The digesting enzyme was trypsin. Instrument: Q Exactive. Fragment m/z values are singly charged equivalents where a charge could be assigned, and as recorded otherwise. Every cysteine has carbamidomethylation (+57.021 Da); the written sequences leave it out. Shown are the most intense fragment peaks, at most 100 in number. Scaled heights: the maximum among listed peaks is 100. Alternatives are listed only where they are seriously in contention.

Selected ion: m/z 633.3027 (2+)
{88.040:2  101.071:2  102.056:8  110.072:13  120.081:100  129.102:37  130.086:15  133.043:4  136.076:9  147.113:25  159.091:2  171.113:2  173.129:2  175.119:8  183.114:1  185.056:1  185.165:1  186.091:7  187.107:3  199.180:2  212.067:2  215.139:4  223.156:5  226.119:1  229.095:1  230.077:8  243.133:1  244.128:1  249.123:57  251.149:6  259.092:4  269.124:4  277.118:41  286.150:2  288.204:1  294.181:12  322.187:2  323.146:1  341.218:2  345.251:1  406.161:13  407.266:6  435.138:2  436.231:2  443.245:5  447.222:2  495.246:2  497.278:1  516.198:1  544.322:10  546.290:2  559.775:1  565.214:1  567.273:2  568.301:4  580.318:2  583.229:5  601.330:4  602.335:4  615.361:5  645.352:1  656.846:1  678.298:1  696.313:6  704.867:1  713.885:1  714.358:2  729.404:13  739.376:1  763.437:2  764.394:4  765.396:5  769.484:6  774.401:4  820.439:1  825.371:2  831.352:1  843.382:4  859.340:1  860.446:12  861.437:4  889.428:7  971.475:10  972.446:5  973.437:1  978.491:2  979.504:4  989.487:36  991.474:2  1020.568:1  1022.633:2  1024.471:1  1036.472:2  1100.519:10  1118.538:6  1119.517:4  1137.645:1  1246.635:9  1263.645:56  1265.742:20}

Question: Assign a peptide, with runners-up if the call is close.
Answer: FEEMNAHLFK (0.99)

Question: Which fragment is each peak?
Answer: E immonium 102.056, H immonium 110.072, F immonium 120.081, y1-H2O 129.102, y1-NH3 130.086, y1 147.113, HL-CO internal 223.156, a2 249.123, HL internal 251.149, EE internal 259.092, b2 277.118, y2 294.181, AHL internal 322.187, NAH internal 323.146, b3 406.161, y3 407.266, NAHL internal 436.231, y8(2+) 495.246, y4 544.322, y5 615.361, y6 729.404, b7 859.340, y7 860.446, y8-H2O 971.475, y8 989.487, y9-H2O 1100.519, y9 1118.538

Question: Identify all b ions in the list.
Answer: b2, b3 and b7.

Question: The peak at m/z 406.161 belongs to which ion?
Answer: It is b3 at m/z 406.161: the first 3 residues (FEE), charge 1+.